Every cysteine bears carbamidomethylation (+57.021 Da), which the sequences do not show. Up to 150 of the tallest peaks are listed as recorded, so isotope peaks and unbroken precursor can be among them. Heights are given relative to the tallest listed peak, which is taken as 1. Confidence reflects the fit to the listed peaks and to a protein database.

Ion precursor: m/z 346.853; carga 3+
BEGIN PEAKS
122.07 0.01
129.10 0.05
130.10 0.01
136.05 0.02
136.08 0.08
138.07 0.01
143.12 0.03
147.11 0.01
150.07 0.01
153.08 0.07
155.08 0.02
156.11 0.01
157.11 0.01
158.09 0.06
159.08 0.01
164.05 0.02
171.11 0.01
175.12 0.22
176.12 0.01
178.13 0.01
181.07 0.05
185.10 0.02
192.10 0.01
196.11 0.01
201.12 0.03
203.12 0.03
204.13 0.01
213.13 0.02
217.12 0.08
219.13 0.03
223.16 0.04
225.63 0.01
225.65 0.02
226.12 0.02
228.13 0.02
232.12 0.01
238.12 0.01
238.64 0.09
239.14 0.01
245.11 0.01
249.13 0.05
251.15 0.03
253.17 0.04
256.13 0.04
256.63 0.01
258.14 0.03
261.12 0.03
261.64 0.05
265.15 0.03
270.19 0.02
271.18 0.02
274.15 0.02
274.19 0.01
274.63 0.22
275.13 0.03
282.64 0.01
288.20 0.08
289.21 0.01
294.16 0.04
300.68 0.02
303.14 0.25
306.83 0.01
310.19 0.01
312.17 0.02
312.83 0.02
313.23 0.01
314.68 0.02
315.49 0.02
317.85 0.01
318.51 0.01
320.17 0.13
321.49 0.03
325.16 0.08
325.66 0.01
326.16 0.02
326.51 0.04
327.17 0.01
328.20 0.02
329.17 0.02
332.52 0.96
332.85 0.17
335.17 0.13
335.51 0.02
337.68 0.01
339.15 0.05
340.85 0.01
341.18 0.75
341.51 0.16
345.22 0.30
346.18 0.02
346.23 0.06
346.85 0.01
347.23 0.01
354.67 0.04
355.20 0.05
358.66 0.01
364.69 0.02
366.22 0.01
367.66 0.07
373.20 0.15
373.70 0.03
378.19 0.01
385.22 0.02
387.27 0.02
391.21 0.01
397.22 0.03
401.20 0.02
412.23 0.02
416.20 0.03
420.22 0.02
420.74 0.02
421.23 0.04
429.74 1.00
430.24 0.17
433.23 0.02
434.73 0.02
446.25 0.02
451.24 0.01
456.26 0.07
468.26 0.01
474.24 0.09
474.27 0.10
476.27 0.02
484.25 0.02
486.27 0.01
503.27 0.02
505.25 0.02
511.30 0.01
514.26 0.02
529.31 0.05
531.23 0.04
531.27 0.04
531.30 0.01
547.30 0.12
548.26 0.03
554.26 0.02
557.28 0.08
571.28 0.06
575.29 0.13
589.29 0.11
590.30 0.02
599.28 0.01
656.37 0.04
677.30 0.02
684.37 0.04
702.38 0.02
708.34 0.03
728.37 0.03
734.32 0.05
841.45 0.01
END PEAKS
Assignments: 143.12 internal GL-CO; 153.08 a1; 157.11 y1-H2O; 158.09 y1-NH3; 171.11 internal GL; 175.12 y1; 176.12 y1 isotope; 181.07 b1; 217.12 b3-NH3(2+); 225.63 b3(2+); 249.13 y6(3+); 270.19 y2-H2O; 271.18 y2-NH3; 274.63 b4-NH3(2+); 275.13 b4-NH3(2+) isotope; 288.20 y2; 289.21 y2 isotope; 294.16 b2; 328.20 y3-NH3; 339.15 b5-NH3(2+); 340.85 prec-H2O(3+); 341.18 prec-NH3(3+); 341.51 prec-NH3(3+) isotope; 345.22 y3; 346.23 y3 isotope; 346.85 prec(3+); 347.23 y3 2nd isotope; 364.69 y6-NH3(2+); 367.66 b6-NH3(2+); 373.20 y6(2+); 373.70 y6(2+) isotope; 385.22 internal LRD; 420.74 y7-H2O(2+); 421.23 y7-NH3(2+); 429.74 y7(2+); 430.24 y7(2+) isotope; 433.23 b3-NH3; 456.26 y4-H2O; 474.27 y4; 514.26 internal LRDE; 548.26 b4-NH3; 571.28 y5-H2O; 589.29 y5; 590.30 y5 isotope; 677.30 b5-NH3; 728.37 y6-NH3; 734.32 b6-NH3; 841.45 y7-NH3
Putative peptide: (+43.01)-HLRDEGLR (prob. 0.99)
Mods: carbamylation on the N-terminus
Molecular formula: C42H71N17O14
Monoisotopic mass: 1037.5366 Da
Share of listed intensity explained: 51%
Residues whose order the peaks leave open: none

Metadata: Species of origin: Homo sapiens. Experimental condition: clinical group: histologically normal; time: adult; material: natural killer cells; extract: basic reversed-phase peptide fractionation; method: basic reversed-phase fractionation, LTQ Orbitrap Elite; fraction: 01. Digested with trypsin. Ion dissociation was performed by HCD.